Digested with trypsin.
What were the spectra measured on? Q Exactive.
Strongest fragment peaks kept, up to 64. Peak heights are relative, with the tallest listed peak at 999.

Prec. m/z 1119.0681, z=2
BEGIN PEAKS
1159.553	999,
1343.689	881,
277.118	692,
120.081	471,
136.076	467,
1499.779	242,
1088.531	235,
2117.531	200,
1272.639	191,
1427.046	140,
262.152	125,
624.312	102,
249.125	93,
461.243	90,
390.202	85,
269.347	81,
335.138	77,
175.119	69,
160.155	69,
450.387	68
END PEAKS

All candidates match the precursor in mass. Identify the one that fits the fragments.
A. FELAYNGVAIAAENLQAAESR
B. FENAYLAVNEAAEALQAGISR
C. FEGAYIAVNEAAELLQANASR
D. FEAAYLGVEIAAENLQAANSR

The answer is A. The b and y ions that match come to 8 for A, 4 for B, 4 for C and 3 for D.

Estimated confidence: 0.99
Fragment annotation: 120.081 = Imm-F | 136.076 = Imm-Y | 175.119 = y1 | 249.125 = a2 | 262.152 = y2 | 277.118 = b2 | 335.138 = YNG internal | 390.202 = b3 | 461.243 = b4 | 1088.531 = y10 | 1343.689 = y13 | 1499.779 = y15